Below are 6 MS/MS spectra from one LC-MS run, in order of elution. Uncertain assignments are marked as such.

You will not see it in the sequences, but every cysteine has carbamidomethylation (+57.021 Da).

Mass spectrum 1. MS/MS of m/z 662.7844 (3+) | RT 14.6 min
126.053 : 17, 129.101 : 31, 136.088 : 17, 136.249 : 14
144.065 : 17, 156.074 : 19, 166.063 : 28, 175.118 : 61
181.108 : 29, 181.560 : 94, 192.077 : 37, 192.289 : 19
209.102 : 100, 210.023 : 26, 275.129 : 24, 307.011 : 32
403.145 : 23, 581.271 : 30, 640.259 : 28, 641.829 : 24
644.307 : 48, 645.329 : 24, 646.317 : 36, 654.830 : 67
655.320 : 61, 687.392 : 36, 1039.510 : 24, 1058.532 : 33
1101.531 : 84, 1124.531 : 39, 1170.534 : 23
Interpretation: no confident match
Measured neutral mass: 1985.331 Da

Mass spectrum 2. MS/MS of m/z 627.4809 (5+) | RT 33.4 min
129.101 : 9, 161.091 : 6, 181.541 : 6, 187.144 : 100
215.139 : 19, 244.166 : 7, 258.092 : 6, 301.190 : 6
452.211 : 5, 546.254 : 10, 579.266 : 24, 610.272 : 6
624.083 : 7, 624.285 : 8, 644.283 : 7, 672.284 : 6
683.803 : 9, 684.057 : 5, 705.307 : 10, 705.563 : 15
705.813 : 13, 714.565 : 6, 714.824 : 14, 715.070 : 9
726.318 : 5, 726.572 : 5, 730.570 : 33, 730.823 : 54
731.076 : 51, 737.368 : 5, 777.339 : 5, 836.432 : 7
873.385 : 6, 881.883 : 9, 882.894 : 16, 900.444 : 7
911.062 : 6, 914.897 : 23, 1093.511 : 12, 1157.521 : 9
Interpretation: TLTSGGHAEHEGKPYCNHPCYAAM(ox)FGPK, probable
Backbone bonds with an ion: 8 of 27
Species: Homo sapiens
Measured neutral mass: 3132.368 Da
Fragment annotation:
a_2 187.144
b_2 215.139
y_2 244.166
y_3 301.190
y_10++ 579.266
y_15+++ 610.272
prec-NH3^5 624.083
prec-NH3^5 M+1 624.285
y_7 737.368
y_8-CH4SO 836.432
y_15-CH4SO++ 882.894
y_8 900.444
y_24+++ 911.062
y_15++ 914.897
y_10 1157.521

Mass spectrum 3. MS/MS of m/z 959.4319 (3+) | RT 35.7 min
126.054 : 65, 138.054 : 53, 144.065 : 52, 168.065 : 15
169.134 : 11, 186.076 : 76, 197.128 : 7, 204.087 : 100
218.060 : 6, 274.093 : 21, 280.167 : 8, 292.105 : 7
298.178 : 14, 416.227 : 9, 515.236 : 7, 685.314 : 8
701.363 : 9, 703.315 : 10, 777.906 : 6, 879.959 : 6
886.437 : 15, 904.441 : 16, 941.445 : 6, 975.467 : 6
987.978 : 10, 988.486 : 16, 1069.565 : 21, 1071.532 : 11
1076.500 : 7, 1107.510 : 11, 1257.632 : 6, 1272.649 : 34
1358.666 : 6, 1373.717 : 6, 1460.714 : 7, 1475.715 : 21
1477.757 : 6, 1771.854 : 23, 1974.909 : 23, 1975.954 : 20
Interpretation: unknown
Measured neutral mass: 2875.274 Da

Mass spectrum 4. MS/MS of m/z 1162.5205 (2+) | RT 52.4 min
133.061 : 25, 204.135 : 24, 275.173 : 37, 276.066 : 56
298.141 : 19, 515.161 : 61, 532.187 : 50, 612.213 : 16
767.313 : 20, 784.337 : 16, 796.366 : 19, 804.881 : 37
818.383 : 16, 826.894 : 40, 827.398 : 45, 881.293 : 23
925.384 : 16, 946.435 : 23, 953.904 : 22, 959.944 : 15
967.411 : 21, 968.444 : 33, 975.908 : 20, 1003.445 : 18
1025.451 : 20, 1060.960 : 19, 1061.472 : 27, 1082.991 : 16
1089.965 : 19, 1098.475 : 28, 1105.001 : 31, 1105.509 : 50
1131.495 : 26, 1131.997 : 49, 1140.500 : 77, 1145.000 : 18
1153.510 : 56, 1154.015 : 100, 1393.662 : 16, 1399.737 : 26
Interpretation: no peptide assigned
Measured neutral mass: 2323.026 Da

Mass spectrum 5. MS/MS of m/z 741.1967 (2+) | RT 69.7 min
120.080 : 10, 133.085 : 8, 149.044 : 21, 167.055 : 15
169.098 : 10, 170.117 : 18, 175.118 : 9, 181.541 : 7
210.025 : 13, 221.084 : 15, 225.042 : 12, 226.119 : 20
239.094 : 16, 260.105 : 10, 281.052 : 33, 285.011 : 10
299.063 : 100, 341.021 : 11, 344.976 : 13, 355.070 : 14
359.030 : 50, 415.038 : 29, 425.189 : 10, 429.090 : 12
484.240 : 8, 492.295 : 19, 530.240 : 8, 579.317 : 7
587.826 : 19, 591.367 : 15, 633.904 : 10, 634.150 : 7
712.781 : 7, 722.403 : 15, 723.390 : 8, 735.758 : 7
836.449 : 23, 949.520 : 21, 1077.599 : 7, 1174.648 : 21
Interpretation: unidentified
Measured neutral mass: 1480.379 Da
Several fragments fit a peptide of similar m/z: MQAQAMLEGSPQLNMVGLFR, charge 3, m/z 741.04; its peaks: y_1 175.118, b_2 260.105, y_4 492.295, b_5 530.240, y_6 722.403, y_7 836.449, y_10 1174.648

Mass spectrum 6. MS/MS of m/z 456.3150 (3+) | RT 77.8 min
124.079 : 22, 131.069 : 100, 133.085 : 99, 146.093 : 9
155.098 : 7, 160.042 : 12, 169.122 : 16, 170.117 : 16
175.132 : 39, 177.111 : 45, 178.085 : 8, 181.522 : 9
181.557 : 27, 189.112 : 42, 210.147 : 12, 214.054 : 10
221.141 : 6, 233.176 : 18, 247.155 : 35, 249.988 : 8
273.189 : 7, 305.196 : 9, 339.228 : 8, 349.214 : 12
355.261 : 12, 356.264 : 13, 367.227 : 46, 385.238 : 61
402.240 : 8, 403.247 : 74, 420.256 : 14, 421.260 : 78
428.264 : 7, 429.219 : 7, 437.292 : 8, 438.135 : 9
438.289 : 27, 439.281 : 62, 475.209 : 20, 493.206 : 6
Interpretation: no reliable match
Measured neutral mass: 1365.923 Da

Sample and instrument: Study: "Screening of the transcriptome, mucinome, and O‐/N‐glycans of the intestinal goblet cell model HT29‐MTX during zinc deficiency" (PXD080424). The specimen is from Homo sapiens. Digestion of the proteins employed trypsin. The instrument was Orbitrap Eclipse, and the fragmentation method was HCD.